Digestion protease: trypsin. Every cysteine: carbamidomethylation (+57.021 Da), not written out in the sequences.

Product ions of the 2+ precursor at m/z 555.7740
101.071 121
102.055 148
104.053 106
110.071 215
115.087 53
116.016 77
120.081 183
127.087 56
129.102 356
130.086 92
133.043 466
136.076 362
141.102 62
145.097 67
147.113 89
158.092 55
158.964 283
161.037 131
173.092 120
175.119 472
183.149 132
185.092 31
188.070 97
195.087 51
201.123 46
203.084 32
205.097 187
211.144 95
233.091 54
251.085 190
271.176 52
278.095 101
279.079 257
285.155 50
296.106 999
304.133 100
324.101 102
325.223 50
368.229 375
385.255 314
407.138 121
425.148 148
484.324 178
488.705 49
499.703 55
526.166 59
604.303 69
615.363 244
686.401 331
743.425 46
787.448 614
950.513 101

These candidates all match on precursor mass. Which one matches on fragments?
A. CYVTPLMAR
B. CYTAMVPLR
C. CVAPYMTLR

CYTAMVPLR, choice B. b and y ions matched in the spectrum: 4 for A, 9 for B and 2 for C.

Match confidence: 99%
Labelled peaks: 296.11 [a2], 787.45 [y7], 175.12 [y1], 133.04 [a1], 368.23 [y3-NH3], 136.08 [imm Y], 686.40 [y6], 385.26 [y3], 615.36 [y5], 484.32 [y4], 425.15 [b3], 183.15 [int(PL-CO)], 407.14 [b3-H2O], 173.09 [int(TA)], 104.05 [imm M], 324.10 [b2], 950.51 [y8], 304.13 [int(TAM)], 211.14 [int(PL)], 145.10 [int(TA-CO)], 158.09 [y1-NH3], 271.18 [y2-NH3], 203.08 [int(AM)]